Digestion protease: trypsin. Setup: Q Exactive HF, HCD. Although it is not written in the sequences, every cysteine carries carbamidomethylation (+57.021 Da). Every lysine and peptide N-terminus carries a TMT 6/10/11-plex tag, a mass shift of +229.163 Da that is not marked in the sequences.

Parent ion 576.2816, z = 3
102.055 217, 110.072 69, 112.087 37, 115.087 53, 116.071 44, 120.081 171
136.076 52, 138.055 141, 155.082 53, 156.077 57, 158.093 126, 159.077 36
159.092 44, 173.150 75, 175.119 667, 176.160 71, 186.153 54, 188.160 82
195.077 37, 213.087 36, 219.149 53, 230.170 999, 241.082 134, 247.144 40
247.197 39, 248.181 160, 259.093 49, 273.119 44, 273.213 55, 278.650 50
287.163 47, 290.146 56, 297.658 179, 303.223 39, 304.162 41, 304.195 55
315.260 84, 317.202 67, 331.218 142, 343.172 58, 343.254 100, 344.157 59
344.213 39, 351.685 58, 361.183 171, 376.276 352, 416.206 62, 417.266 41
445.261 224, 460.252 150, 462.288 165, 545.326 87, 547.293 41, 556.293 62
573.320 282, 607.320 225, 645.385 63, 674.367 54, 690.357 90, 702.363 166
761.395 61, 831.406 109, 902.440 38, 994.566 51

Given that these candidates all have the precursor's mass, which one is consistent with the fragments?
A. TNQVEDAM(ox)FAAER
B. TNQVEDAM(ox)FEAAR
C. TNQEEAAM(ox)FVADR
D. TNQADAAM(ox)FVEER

C
Matching the b and y ions to the spectrum gives 5 for A, 4 for B, 12 for C and 5 for D.

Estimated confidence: 99%
Ion assignments:
* 230.170 = whole tag
* 175.119 = y(1)
* 573.320 = b(3)
* 607.320 = y(5)
* 445.261 = b(2)
* 102.055 = imm. E
* 120.081 = imm. F
* 361.183 = y(3)
* 702.363 = b(4)
* 460.252 = y(4)
* 331.218 = b(1)
* 241.082 = internal-EE-H2O
* 158.093 = y(1)-NH3
* 831.406 = b(5)
* 690.357 = y(6)-CH4SO
* 545.326 = a(3)
* 556.293 = b(3)-NH3
* 761.395 = y(7)-CH4SO
* 344.157 = y(3)-NH3
* 343.172 = y(3)-H2O
* 290.146 = y(2)
* 674.367 = a(4)
* 219.149 = internal-FV-CO
* 259.093 = internal-EE
* 273.119 = y(2)-NH3
* 417.266 = a(2)
* 304.162 = y(5) 2+
* 247.144 = internal-FV
* 303.223 = a(1)
* 902.440 = b(6)
* 112.087 = imm. R-NH3